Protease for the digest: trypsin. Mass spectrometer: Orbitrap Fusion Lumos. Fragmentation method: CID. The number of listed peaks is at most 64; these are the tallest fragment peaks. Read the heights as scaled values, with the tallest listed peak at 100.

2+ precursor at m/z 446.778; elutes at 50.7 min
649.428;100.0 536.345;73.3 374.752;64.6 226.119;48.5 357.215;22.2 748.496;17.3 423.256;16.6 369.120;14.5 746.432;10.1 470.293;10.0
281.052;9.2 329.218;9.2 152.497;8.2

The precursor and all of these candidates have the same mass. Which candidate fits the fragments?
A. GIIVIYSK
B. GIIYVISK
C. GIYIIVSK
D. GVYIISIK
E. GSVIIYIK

Candidate E: GSVIIYIK. The b and y ions that match come to 1 for A, 1 for B, 1 for C, 1 for D and 8 for E.

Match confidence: 0.99
Peaks accounted for: 226.119 = b3-H2O; 329.218 = a4; 357.215 = b4; 374.752 = y6^2; 423.256 = y3; 470.293 = b5; 536.345 = y4; 649.428 = y5; 746.432 = b7; 748.496 = y6